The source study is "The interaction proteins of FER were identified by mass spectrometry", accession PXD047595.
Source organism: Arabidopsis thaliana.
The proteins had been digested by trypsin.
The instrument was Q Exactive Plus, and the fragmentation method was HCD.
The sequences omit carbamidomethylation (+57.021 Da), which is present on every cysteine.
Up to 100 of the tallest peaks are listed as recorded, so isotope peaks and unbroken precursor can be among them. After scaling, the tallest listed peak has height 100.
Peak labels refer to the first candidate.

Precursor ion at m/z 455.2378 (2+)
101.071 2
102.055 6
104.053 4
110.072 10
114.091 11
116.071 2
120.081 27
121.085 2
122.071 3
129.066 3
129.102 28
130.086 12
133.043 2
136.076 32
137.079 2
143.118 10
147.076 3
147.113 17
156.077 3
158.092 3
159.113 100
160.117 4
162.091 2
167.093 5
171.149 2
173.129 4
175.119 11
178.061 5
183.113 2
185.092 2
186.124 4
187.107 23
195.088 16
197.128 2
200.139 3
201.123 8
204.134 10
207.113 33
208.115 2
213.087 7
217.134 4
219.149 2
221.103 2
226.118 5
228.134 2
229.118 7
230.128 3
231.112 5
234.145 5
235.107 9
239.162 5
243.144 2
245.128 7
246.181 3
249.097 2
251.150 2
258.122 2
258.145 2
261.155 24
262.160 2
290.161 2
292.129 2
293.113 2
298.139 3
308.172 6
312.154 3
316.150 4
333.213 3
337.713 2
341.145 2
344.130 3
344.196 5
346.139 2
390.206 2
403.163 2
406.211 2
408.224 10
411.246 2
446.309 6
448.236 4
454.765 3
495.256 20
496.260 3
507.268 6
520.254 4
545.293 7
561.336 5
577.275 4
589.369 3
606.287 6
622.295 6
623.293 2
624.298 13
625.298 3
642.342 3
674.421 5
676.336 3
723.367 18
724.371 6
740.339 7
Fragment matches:
147.113: y1 +K
204.134: y2 +G
261.155: y3 +G
408.224: y4 +F
495.256: y5 +S
624.298: y6 +E
723.367: y7 +V
187.107: b2 +SV
129.102: y1-H2O
130.086: y1-NH3
186.124: y2-H2O
243.144: y3-H2O
606.287: y6-H2O
159.113: a2
201.123: internal VE-CO
207.113: internal SF-CO
229.118: internal VE
235.107: internal SF
292.129: internal SFG
298.139: internal VES-H2O
316.150: internal VES
102.055: immonium E
120.081: immonium F
121.085: immonium F M+1
160.117: a2 M+1
208.115: internal SF-CO M+1
262.160: y3 M+1
496.260: y5 M+1
625.298: y6 M+1
724.371: y7 M+1
Top hit: SVVESFGGK (confidence 0.99)
Monoisotopic mass: 908.4603 Da | Precursor error: +0.8 ppm | Share of listed intensity explained: 58% | Bonds covered: 7 of 8 | Measured neutral mass: 908.461 Da | Specificity: one end was not made by the enzyme | Order not shown by the fragments: S1-V2